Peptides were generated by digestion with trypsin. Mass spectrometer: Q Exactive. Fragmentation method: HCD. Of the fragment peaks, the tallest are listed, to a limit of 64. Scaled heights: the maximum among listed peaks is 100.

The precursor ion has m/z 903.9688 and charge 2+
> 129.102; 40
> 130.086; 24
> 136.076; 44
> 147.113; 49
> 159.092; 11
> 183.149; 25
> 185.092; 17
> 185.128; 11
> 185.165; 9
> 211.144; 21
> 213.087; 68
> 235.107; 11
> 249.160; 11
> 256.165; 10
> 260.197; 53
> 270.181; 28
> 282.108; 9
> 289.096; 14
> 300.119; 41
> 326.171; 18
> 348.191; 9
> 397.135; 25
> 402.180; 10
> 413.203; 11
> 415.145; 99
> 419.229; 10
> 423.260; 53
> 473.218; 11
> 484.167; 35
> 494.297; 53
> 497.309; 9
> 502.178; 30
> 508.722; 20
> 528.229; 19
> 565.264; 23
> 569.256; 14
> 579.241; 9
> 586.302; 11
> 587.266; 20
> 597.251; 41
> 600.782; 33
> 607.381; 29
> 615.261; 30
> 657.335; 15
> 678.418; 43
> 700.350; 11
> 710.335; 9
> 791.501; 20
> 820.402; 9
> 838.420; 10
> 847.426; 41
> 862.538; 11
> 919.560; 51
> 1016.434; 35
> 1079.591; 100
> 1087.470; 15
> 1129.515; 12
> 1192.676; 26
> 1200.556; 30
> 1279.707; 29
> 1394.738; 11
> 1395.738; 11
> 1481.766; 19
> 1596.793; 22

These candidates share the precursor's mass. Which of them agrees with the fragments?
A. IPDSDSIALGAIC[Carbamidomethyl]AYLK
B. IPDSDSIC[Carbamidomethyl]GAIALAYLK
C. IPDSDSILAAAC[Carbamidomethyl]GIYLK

It is B, IPDSDSIC[Carbamidomethyl]GAIALAYLK.

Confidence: high, 99%
Fragment matches:
129.10: y1-H2O
130.09: y1-NH3
136.08: immonium Y
147.11: y1
183.15: a2
185.09: int. PD-CO
185.13: int. AI
211.14: b2
213.09: int. PD
235.11: int. AY
256.17: int. AIA
260.20: y2
282.11: int. PDS-H2O
289.10: int. C[Carbamidomethyl]GA
300.12: int. PDS
326.17: b3
348.19: int. LAY
402.18: int. IC[Carbamidomethyl]GA
413.20: b4
415.15: int. PDSD
419.23: int. ALAY
423.26: y3
494.30: y4
502.18: int. PDSDS
528.23: b5
587.27: a6
597.25: b6-H2O
607.38: y5
615.26: b6
678.42: y6
710.34: b7-H2O
791.50: y7
838.42: y16-H2O^2
847.43: y16^2
862.54: y8
919.56: y9
1016.43: b10
1079.59: y10
1129.52: b11
1192.68: y11
1200.56: b12
1279.71: y12
1394.74: y13
1395.74: y13 isotope
1481.77: y14
1596.79: y15